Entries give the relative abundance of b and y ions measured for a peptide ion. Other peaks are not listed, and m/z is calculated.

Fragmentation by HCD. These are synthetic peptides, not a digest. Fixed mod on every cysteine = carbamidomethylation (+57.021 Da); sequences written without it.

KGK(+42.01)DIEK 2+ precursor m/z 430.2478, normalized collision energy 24
147.11[1000] = y1
276.16[580] = y2
389.24[460] = y3
471.26[330] = b4
584.34[140] = b5
713.38[150] = b6

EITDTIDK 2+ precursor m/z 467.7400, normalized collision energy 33
147.11[370] = y1
243.13[80] = b2
262.14[860] = y2
346.68[30] = y6(2+)
375.22[260] = y3
403.22[30] = y7(2+)
476.27[580] = y4
591.30[540] = y5
692.35[1000] = y6
805.43[40] = y7

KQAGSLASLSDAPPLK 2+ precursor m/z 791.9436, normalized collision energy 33
147.11[90] = y1
257.16[90] = b2
260.20[20] = y2
328.20[90] = b3
357.25[200] = y3
385.22[20] = b4
454.30[1000] = y4
472.25[40] = b5
525.34[540] = y5
529.78[40] = b11(2+)
565.30[30] = b12(2+)
585.34[80] = b6
613.82[20] = b13(2+)
640.37[40] = y6
656.37[90] = b7
662.35[10] = b14(2+)
718.89[60] = b15(2+)
727.40[120] = y7
727.90[20] = y15(2+)
743.40[40] = b8
840.48[60] = y8
856.49[50] = b9
927.51[190] = y9
943.52[20] = b10
998.55[190] = y10
1058.55[210] = b11
1111.64[110] = y11
1129.58[190] = b12
1198.67[50] = y12
1226.64[20] = b13
1255.69[130] = y13
1326.73[270] = y14
1436.77[30] = b15
1454.78[60] = y15

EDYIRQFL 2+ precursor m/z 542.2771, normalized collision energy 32
132.10[380] = y1
245.08[270] = b2
279.17[170] = y2
407.23[20] = y3
408.14[60] = b3
420.24[20] = y6(2+)
563.33[1000] = y4
677.33[120] = b5
805.38[200] = b6
839.48[640] = y6
952.45[70] = b7
954.50[190] = y7